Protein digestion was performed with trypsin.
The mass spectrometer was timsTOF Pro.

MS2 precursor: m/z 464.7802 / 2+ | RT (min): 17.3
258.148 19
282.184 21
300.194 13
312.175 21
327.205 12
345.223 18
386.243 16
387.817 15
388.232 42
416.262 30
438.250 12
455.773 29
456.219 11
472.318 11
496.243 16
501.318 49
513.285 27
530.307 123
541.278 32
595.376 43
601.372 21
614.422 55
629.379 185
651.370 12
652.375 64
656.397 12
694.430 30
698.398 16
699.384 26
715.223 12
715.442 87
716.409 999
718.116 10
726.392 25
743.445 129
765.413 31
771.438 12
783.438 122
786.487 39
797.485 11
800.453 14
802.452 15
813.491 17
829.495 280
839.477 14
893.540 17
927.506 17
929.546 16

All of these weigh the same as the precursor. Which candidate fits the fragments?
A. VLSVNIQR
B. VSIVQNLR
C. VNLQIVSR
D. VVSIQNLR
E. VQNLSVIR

Option A: VLSVNIQR.

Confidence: 99%
Explained peaks: {"b3-H2O": 282.18, "b3": 300.19, "int(VNI)": 327.21, "y3": 416.26, "y4-NH3": 513.29, "y4": 530.31, "y5": 629.38, "y6-H2O": 698.40, "y6-NH3": 699.38, "y6": 716.41, "y7": 829.50}